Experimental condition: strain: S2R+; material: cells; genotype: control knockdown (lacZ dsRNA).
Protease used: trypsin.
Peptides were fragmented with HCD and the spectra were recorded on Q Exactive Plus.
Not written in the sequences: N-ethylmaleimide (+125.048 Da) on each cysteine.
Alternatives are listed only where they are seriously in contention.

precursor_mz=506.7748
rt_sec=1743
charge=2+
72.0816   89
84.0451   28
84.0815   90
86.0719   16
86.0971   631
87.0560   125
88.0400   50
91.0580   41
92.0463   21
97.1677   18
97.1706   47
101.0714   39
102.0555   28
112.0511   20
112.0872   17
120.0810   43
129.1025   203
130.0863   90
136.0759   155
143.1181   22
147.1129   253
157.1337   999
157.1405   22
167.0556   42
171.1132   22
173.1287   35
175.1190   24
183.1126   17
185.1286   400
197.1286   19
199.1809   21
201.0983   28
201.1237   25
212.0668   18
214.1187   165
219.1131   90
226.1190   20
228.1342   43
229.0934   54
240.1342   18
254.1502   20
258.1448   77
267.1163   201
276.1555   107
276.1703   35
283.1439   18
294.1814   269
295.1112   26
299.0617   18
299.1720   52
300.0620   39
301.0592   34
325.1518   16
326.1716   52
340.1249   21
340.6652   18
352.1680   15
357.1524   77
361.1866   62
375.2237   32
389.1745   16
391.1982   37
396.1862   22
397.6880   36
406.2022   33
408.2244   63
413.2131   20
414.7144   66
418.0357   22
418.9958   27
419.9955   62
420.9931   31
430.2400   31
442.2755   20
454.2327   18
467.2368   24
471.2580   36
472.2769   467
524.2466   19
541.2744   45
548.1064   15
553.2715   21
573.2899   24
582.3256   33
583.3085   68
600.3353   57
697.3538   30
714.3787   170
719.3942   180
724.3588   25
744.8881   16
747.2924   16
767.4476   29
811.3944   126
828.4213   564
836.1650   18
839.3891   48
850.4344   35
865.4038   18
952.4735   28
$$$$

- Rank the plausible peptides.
  - ALNNQPVEK - high

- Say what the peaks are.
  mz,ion
147.1129,y(1)
276.1555,y(2)
375.2237,y(3)
472.2769,y(4)
600.3353,y(5)
714.3787,y(6)
828.4213,y(7)
414.7144,y(7) 2+
471.2580,y(8) 2+
185.1286,b(2)
299.1720,b(3)
413.2131,b(4)
541.2744,b(5)
129.1025,y(1)-H2O
130.0863,y(1)-NH3
258.1448,y(2)-H2O
582.3256,y(5)-H2O
583.3085,y(5)-NH3
697.3538,y(6)-NH3
811.3944,y(7)-NH3
406.2022,y(7)-NH3 2+
396.1862,b(4)-NH3
524.2466,b(5)-NH3
157.1337,a(2)
197.1286,int. PV
201.0983,int. NN-CO
226.1190,int. QP
228.1342,int. LN
229.0934,int. NN
326.1716,int. PVE
357.1524,int. NNQ
454.2327,int. QPVE
72.0816,imm. V
84.0451,imm. E-H2O
84.0815,imm. K-NH3
86.0971,imm. L/I
87.0560,imm. N
101.0714,imm. Q
102.0555,imm. E

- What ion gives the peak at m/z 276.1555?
  m/z 276.1555: y(2), the last 2 residues (EK), charge 1+.

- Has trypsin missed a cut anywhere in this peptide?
  Count: 0.